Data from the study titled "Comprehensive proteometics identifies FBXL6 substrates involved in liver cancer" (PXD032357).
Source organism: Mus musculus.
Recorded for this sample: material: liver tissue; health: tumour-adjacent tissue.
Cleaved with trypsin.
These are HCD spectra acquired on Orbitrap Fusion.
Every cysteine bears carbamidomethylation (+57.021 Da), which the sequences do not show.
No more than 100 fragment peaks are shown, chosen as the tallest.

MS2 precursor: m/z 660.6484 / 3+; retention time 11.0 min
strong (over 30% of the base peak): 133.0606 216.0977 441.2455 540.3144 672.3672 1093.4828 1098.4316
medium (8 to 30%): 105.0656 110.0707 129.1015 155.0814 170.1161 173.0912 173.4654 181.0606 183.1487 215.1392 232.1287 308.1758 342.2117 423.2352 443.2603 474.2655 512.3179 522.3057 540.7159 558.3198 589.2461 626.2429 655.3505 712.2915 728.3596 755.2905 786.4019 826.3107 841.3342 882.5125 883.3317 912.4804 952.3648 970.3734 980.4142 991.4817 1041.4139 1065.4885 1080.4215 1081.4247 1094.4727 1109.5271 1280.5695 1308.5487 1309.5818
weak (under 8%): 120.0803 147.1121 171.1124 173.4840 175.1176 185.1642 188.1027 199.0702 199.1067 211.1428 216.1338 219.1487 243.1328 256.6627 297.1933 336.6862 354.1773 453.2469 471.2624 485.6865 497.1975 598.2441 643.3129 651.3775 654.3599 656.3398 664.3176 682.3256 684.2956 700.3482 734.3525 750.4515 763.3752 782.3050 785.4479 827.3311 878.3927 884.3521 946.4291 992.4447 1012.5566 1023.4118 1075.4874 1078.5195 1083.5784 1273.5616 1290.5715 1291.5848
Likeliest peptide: SQTEEHEEAGPLPTK(gg)VN
How sure: 99%
Calculated mass: 1978.9232 Da | Error: +0.1 ppm | Intensity explained: 56% | Bond coverage: 11 of 16 | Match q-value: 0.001 | Species: Mus musculus | Precursor neutral mass: 1978.923 Da | Order not shown by the fragments: S1-Q2, T3-H6, P13-T14
Peak identities: [(133.0606, "y(1)+"), (232.1287, "y(2)+"), (474.2655, "y(3)+"), (672.3672, "y(5)+"), (336.6862, "y(5)++"), (785.4479, "y(6)+"), (882.5125, "y(7)+"), (216.0977, "b(2)+"), (712.2915, "b(6)+"), (841.3342, "b(7)+"), (970.3734, "b(8)+"), (485.6865, "b(8)++"), (1041.4139, "b(9)+"), (1098.4316, "b(10)+"), (598.2441, "b(11)++"), (654.3599, "y(5)-H2O+"), (199.0702, "b(2)-NH3+"), (952.3648, "b(8)-H2O+"), (1023.4118, "b(9)-H2O+"), (1080.4215, "b(10)-H2O+"), (540.7159, "b(10)-H2O++"), (589.2461, "b(11)-H2O++"), (1290.5715, "b(12)-H2O+"), (188.1027, "a(2)+"), (684.2956, "a(6)+"), (155.0814, "int. GP"), (171.1124, "int. PT-CO"), (183.1487, "int. PL-CO"), (199.1067, "int. PT"), (211.1428, "int. PL"), (342.2117, "int. K(gg)V"), (423.2352, "int. PTK(gg)-H2O"), (441.2455, "int. PTK(gg)"), (443.2603, "int. TK(gg)V"), (497.1975, "int. TEEH"), (540.3144, "int. PTK(gg)V"), (651.3775, "int. PLPTK(gg)"), (750.4515, "int. PLPTK(gg)V"), (110.0707, "imm H"), (1081.4247, "b(10)-H2O+ 13C"), (1291.5848, "b(12)-H2O+ 13C")]